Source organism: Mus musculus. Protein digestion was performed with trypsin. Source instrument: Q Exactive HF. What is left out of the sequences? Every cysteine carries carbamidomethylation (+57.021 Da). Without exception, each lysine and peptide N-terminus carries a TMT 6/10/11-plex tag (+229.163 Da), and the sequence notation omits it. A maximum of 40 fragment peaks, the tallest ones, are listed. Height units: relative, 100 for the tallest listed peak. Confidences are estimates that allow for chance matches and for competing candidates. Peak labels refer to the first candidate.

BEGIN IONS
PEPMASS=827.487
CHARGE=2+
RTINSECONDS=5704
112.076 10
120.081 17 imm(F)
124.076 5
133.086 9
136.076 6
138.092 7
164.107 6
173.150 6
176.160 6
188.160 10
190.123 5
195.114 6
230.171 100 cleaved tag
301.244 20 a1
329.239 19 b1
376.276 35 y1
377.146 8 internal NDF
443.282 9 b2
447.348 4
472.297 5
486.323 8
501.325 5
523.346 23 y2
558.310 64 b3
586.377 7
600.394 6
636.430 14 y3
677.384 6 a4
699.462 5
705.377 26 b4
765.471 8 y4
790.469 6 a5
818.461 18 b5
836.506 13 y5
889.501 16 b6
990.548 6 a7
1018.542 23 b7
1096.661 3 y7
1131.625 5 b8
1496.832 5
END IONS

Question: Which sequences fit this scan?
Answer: VNDFLAEIFK
Probability correct: 0.99
Next best: none close

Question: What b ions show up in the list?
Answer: b1, b2, b3, b4, b5, b6, b7 and b8.

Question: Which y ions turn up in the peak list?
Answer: y1, y2, y3, y4, y5 and y7.